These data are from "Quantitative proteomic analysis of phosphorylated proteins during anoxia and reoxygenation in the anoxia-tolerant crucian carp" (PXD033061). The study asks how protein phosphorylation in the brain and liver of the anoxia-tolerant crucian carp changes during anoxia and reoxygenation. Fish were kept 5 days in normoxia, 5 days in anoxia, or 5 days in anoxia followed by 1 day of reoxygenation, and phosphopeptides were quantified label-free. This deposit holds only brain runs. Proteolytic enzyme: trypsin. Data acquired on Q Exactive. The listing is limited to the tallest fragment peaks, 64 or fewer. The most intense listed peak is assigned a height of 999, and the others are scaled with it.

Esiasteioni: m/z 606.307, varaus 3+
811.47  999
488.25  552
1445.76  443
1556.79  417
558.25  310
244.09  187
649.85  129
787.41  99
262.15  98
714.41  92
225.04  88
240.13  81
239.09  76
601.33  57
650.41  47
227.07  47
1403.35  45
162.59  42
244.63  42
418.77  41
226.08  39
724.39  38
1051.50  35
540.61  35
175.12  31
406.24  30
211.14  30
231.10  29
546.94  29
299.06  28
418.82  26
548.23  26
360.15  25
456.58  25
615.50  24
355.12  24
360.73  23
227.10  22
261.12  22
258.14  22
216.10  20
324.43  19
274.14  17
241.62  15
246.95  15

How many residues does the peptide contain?
15 residues long.

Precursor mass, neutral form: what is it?
First m/z − 1.00728, then × 3: 1815.899 Da.

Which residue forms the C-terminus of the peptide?
Arginine (R).

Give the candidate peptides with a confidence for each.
{"DQQFTEEKPLLPESR": "99%"}

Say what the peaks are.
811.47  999 y7
488.25  552 y4
1445.76  443 y12
1556.79  417 y13-NH3
558.25  310 ?
244.09  187 b2
649.85  129 y11 2+
787.41  99 y13 2+
262.15  98 y2
714.41  92 y6
225.04  88 ?
240.13  81 int. EK-H2O
239.09  76 ?
601.33  57 y5
650.41  47 ?
227.07  47 b2-NH3
1403.35  45 ?
162.59  42 ?
244.63  42 y4 2+
418.77  41 ?
226.08  39 b2-H2O
724.39  38 ?
1051.50  35 ?
540.61  35 ?
175.12  31 y1
406.24  30 y7 2+
211.14  30 int. PL
231.10  29 int. TE
546.94  29 ?
299.06  28 ?
418.82  26 ?
548.23  26 ?
360.15  25 ?
456.58  25 ?
615.50  24 ?
355.12  24 b3-NH3
360.73  23 ?
227.10  22 int. PE
261.12  22 ?
258.14  22 int. EK
216.10  20 a2
324.43  19 ?
274.14  17 ?
241.62  15 ?
246.95  15 ?

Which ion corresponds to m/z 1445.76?
Assignment for m/z 1445.76: y12, i.e. the last 12 residues (FTEEKPLLPESR), charge 1+.

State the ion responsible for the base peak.
m/z 811.47 = y7; the last 7 residues (PLLPESR), charge 1+.

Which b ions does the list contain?
b2.